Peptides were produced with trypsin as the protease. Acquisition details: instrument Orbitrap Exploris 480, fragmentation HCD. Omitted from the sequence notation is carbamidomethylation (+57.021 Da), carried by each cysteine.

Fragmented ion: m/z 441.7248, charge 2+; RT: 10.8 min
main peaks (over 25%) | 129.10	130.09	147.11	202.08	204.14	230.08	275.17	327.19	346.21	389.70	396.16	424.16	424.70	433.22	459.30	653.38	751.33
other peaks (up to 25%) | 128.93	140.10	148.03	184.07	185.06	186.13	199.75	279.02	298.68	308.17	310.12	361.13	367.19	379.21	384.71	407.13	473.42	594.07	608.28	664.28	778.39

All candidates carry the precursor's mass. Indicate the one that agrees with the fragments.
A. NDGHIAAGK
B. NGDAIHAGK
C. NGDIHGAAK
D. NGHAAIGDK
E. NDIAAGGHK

Candidate A. Compare the matched b and y ions: 12 for A, 6 for B, 4 for C, 2 for D and 5 for E.

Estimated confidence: confident
Peaks accounted for: y1 (147.11), y2 (204.14), y3 (275.17), y4 (346.21), y5 (459.30), y6(2+) (298.68), y7 (653.38), y7(2+) (327.19), y8(2+) (384.71), b2 (230.08), b4 (424.16), b6 (608.28), y1-H2O (129.10), y1-NH3 (130.09), y2-H2O (186.13), b4-NH3 (407.13), a2 (202.08), a4 (396.16), p-NH3(2+) (433.22), int. GHI (308.17), int. DGH (310.12), int. GHIA (379.21)